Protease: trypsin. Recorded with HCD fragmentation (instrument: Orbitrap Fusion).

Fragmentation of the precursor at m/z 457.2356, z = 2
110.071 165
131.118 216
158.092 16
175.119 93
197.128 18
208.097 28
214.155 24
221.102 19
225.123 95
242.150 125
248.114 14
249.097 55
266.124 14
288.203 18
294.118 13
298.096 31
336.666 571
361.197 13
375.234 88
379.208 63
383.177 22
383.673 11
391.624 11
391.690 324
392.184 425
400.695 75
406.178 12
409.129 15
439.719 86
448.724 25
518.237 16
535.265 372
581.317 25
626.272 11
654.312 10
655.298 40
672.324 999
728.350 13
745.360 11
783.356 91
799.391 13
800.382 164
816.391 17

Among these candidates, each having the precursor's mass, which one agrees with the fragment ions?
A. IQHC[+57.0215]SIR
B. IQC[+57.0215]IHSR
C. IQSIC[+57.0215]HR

It's A: IQHC[+57.0215]SIR.

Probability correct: 99%
Fragment matches: 110.071: immonium H, 158.092: y1-NH3, 175.119: y1, 214.155: a2, 225.123: b2-NH3, 242.150: b2, 266.124: int(QH), 288.203: y2, 298.096: int(HC[+57.0215]), 336.666: y5^2, 361.197: b3-H2O, 375.234: y3, 379.208: b3, 391.690: y6-H2O^2, 392.184: y6-NH3^2, 400.695: y6^2, 448.724: precursor-NH3^2, 518.237: y4-NH3, 535.265: y4, 626.272: b5, 654.312: y5-H2O, 655.298: y5-NH3, 672.324: y5, 783.356: y6-NH3, 800.382: y6